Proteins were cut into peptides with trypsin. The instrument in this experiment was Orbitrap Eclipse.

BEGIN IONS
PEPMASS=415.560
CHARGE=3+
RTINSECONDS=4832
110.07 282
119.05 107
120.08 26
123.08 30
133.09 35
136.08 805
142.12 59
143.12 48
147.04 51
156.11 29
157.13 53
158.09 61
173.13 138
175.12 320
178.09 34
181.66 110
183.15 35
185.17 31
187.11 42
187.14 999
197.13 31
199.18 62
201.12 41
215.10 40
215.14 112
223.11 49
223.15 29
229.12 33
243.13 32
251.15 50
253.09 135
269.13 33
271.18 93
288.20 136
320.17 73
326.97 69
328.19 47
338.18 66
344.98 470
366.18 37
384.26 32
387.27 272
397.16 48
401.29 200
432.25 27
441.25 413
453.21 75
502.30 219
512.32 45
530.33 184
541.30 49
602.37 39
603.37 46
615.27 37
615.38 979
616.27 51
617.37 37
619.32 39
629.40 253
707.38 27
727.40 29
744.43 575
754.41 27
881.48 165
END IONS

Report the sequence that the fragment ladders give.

The precursor is at m/z 415.560, its charge is 3+, and its neutral mass is 1243.658 Da.

With water plus a proton (19.018) as the starting point, the y ladder from the C-terminus reads:
y1 175.12: +156.10 = R
y2 288.20: +113.08 = L/I
y3 401.29: +113.09 = L/I
y4 530.33: +129.04 = E
y5 629.40: +99.07 = V
y6 744.43: +115.03 = D
y7 881.48: +137.05 = H
Taking the last y ion from MH+ leaves 363.19 = a gap, left open

Partial sequence: [363.19 Da]HDVELLR. Each L may be isoleucine.

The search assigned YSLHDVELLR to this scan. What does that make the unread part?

YSL accounts for the 363.19 gap (calc. 363.179).
Calculated mass 1243.656 Da; observed 1243.658 Da.

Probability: 0.99
Annotated peaks: immonium Y (136.08), y6 (744.43), y7++ (441.25), y1 (175.12), immonium H (110.07), y5 (629.40), y3 (401.29), y4 (530.33), y7 (881.48), int(SL-CO) (173.13), y2 (288.20), int(HD) (253.09), int(EL-CO) (215.14), y2-NH3 (271.18), int(SLHD) (453.21), int(SLH-H2O) (320.17), int(SLH) (338.18), y1-NH3 (158.09), b5 (616.27), int(LH) (251.15), y9++ (541.30), a2 (223.11), y4-H2O (512.32), int(DV-CO) (187.11), int(SL) (201.12), int(DV) (215.10), int(LHD) (366.18), int(EL) (243.13), y3-NH3 (384.26), int(LH-CO) (223.15), y6-NH3 (727.40)